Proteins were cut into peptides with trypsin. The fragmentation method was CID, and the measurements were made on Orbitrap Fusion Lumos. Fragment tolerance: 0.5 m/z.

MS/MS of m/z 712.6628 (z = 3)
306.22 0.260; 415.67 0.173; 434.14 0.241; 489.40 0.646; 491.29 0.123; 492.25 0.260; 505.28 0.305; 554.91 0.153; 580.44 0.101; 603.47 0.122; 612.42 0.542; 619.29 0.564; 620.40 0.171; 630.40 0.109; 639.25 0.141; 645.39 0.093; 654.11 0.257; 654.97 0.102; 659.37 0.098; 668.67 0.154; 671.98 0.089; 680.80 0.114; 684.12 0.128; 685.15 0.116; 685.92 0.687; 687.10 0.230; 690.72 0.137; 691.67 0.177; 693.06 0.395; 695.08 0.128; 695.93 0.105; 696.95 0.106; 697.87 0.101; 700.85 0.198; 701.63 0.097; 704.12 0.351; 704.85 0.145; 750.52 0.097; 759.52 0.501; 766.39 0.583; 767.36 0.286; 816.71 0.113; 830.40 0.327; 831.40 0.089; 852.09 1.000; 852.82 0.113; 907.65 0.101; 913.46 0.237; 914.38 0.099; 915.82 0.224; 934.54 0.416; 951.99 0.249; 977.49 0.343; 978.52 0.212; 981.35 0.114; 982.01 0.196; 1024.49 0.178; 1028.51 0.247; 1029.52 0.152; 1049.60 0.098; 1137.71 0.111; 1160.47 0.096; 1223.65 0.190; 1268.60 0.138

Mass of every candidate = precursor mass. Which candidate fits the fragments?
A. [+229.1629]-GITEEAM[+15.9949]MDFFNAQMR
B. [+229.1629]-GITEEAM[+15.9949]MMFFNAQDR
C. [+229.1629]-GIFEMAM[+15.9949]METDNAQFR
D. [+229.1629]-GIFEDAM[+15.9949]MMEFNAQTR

Answer: A, [+229.1629]-GITEEAM[+15.9949]MDFFNAQMR. Matches (b and y ions) = 14 for A, 10 for B, 1 for C and 0 for D.

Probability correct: 98%
Fragment matches:
- 306.22: y2
- 434.14: y3
- 489.40: b7++
- 505.28: y4
- 554.91: b8++
- 580.44: y9++
- 603.47: b9-H2O++
- 612.42: b9++ or b4-H2O
- 619.29: y5
- 620.40: y5 isotope
- 630.40: b4
- 654.11: y10++
- 685.92: b10++
- 750.52: b11-H2O++
- 759.52: b11++ or b5
- 766.39: y6
- 767.36: y6 isotope
- 816.71: b12++
- 830.40: b6
- 831.40: b6 isotope
- 852.09: b13++
- 913.46: y7
- 914.38: y7 isotope
- 977.49: b7
- 978.52: b7 isotope
- 1028.51: y8
- 1029.52: y8 isotope
- 1223.65: b9